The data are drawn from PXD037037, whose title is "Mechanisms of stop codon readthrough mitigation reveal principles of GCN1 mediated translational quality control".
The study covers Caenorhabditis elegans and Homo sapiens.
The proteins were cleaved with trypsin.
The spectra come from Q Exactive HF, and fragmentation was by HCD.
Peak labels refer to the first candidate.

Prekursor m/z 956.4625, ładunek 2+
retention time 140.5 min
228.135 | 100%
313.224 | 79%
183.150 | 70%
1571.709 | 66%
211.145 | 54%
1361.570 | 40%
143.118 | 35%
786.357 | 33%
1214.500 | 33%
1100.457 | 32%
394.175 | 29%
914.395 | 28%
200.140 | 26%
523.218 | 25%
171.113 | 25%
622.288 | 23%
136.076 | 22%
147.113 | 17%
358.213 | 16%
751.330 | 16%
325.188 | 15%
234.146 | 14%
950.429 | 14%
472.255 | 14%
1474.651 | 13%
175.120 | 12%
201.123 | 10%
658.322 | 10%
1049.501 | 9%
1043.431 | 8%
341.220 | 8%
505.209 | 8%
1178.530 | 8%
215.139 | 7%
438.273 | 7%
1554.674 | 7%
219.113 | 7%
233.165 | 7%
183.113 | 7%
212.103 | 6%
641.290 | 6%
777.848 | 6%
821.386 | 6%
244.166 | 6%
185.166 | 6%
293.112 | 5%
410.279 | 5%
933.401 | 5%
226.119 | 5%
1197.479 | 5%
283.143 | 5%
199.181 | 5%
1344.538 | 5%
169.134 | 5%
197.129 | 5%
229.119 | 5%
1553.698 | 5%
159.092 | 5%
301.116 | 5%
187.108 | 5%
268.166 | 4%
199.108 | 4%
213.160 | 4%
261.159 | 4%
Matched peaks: immonium Y 136.076, a(2) 143.118, y(1) 147.113, b(2) 171.113, internal-IP-28 183.150, a(3) 200.140, internal-EV-28 201.123, internal-IP 211.145, b(3) 228.135, internal-EV 229.119, internal-LF-28 233.165, y(2) 234.146, internal-LF 261.159, internal-GIP 268.166, internal-EY 293.112, internal-NGE 301.116, a(4) 313.224, internal-GGIP 325.188, b(4) 341.220, internal-PLF 358.213, y(3) 394.175, a(5) 410.279, b(5) 438.273, internal-PLFN 472.255, y(4)-18 505.209, y(4) 523.218, y(5) 622.288, internal-PLFNGE 658.322, y(6) 751.330, y(13)-17(2+) 777.848, y(13)(2+) 786.357, y(7) 914.395, y(8) 1043.431, y(9) 1100.457, y(10)-17 1197.479, y(10) 1214.500, y(11)-17 1344.538, y(11) 1361.570, y(12) 1474.651, y(13)-18 1553.698, y(13)-17 1554.674, y(13) 1571.709
Sequence: IGGIPLFNGEYEVEC[Carbamidomethyl]SK
Posterior probability: 0.99
Mods: carbamidomethylation on C15; Elemental formula: C85H130N20O28S; Matched intensity: 87%; Bonds covered: 15 of 16; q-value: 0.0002